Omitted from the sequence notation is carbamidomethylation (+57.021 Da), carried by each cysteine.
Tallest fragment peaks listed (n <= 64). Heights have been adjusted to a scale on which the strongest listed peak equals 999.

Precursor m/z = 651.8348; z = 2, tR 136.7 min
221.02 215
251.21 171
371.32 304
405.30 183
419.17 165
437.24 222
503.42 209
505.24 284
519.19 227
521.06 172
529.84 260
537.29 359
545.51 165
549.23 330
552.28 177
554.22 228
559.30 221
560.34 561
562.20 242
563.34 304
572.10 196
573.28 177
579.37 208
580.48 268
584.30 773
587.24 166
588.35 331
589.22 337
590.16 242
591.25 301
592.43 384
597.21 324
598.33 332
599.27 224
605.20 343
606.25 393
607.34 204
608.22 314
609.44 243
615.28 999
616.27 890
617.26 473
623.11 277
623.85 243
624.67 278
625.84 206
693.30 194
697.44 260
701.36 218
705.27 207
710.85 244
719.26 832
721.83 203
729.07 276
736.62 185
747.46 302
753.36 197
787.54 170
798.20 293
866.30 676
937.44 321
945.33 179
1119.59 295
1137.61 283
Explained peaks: y4 at 437.24, y5 at 584.30, y6 at 697.44, b4 at 505.24, b5 at 606.25, b6 at 719.26, b7 at 866.30, b8 at 937.44, b10 at 1137.61, y4-H2O at 419.17, b6-H2O at 701.36, b10-H2O at 1119.59, b5 iso1 at 607.34
Possible sequences:
#1 DEIFTLFASIF | 0.99
Modified residues: none; Theoretical neutral mass: 1301.6544 Da; Share of listed intensity explained: 25%; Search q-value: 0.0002; Taxon: Schizosaccharomyces pombe; Precursor neutral mass: 1301.655 Da; Order not fixed by the main ion series: D1-F4, S9-I10

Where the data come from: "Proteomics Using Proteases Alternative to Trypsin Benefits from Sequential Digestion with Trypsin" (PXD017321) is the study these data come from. The sample is from Schizosaccharomyces pombe OY26. Sample details: strain: oy26; material: whole cell lysate; extract: in-gel digest with AspN. The proteins underwent Asp-N digestion. Instrument used: LTQ Orbitrap Elite. Fragmentation used: CID. Low-resolution MS/MS; allow 0.5 m/z on fragment masses.